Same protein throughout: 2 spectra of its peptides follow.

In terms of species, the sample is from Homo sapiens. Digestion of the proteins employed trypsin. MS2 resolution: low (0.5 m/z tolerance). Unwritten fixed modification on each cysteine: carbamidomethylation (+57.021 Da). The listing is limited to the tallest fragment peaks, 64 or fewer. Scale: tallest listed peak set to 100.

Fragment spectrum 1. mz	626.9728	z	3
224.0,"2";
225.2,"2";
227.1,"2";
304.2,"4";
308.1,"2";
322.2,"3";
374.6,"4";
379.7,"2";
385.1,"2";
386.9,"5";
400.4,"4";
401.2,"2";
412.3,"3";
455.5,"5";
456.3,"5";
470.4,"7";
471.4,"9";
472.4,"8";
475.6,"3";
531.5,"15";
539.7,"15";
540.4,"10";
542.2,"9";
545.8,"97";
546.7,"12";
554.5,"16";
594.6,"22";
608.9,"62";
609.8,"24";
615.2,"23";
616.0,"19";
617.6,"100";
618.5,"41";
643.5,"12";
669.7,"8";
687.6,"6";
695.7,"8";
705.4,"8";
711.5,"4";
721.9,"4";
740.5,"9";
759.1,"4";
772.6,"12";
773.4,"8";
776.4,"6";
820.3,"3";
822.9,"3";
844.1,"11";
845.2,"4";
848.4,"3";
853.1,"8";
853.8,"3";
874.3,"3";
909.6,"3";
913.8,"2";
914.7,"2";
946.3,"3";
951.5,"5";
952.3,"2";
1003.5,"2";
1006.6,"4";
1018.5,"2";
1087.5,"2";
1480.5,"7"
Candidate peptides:
1) EDGRSSSGPPHETAAPKR | near certain, 99%
Assignments:
- y7²⁺, 386.9
- y3, 400.4
- y8²⁺, 455.5
- y4, 471.4
- y5, 542.2
- b11²⁺, 554.5
- b6-NH3, 615.2
- y6, 643.5
- b13²⁺, 669.7
- y14²⁺, 711.5
- b15²⁺, 740.5
- y7, 772.6
- b8, 776.4
- b17-H2O²⁺, 844.1
- b17²⁺, 853.1
- y8, 909.6
- y9, 1006.6

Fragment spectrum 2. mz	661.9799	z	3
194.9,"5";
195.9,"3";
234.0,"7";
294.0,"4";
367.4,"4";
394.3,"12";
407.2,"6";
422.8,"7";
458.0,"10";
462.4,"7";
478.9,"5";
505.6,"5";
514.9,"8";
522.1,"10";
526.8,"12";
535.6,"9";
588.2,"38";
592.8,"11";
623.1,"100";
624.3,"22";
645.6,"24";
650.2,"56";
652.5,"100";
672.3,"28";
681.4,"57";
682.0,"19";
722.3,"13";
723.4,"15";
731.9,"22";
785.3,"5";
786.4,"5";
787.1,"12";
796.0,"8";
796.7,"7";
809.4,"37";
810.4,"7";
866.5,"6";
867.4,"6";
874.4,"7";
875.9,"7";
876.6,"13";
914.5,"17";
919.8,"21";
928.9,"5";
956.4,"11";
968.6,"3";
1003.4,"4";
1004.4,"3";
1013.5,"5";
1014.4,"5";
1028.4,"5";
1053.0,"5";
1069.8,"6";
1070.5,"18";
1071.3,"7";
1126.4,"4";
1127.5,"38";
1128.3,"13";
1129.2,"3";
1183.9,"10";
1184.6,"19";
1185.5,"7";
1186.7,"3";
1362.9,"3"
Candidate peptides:
1) KGHVLSYEGGM[Oxidation]SVTQCSK | near certain, 99%
Assignments:
- y2, 234.0
- y3 or a4, 394.3
- b8²⁺, 458.0
- y8²⁺, 478.9
- b10²⁺, 514.9
- y4, 522.1
- y10-H2O²⁺, 526.8
- y10²⁺ or b5, 535.6
- b11²⁺, 588.2
- y5, 623.1
- b13-H2O²⁺, 672.3
- b13²⁺, 681.4
- y12²⁺, 682.0
- y6, 722.3
- b14²⁺, 731.9
- b7, 785.3
- b15-H2O²⁺, 787.1
- b15²⁺, 796.0
- y7, 809.4
- y7+i, 810.4
- b16²⁺, 875.9
- b8, 914.5
- b17²⁺ or y17-H2O²⁺, 919.8
- y8, 956.4
- y9, 1013.5
- b10, 1028.4
- y10, 1070.5

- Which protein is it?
  Nuclear receptor corepressor 2 (NCOR2, Q9Y618).